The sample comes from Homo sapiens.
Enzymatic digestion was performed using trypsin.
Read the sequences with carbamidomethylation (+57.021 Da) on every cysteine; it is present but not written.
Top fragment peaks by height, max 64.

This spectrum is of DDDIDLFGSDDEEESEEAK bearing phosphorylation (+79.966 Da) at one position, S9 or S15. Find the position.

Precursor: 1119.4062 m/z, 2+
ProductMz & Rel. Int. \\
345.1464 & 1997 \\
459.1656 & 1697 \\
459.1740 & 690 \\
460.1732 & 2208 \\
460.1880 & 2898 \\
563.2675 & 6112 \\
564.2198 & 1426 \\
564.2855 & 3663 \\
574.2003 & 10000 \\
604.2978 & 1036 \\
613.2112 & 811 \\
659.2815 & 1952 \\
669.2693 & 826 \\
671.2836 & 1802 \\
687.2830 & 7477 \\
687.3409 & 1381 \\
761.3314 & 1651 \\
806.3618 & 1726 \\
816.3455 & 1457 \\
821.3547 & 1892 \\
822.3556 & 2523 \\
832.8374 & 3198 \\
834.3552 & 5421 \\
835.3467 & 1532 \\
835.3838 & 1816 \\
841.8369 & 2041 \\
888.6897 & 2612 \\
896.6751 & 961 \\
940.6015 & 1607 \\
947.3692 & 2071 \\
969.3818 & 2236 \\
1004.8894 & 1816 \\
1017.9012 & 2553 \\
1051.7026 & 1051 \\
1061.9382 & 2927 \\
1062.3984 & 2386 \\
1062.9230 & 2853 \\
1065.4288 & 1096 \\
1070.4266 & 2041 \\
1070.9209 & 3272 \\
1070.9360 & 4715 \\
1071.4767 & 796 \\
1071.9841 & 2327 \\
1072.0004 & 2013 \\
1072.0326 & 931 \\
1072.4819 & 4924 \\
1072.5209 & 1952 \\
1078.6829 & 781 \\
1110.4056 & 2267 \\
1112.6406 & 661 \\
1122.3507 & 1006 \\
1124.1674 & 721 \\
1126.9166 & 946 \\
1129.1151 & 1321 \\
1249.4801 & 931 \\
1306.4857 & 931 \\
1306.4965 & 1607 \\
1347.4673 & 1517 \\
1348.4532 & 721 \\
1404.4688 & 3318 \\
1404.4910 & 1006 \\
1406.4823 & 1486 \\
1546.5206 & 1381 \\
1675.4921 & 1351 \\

Assigned site S9: DDDIDLFGS(ph)DDEEESEEAK. On the basis of y5 at 563.2675, y7 at 821.3547 and b13 at 1546.5206, the site that fits is S9, not S15.

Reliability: high
Peak identities:
b4: 459.1740
y5: 563.2675
b5: 574.2003
b6-H2O: 669.2693
b6: 687.2830
a7: 806.3618
b7-H2O: 816.3455
y7: 821.3547
b7: 834.3552
y9: 1065.4288
precursor-H3PO4++: 1070.4266
precursor-H3PO4++ 13C: 1070.9209
precursor-H3PO4++ 13C: 1070.9360
precursor-H2O++: 1110.4056
y11-H3PO4: 1249.4801
y12-H3PO4: 1306.4965
y11: 1347.4673
y12: 1404.4688
b13: 1546.5206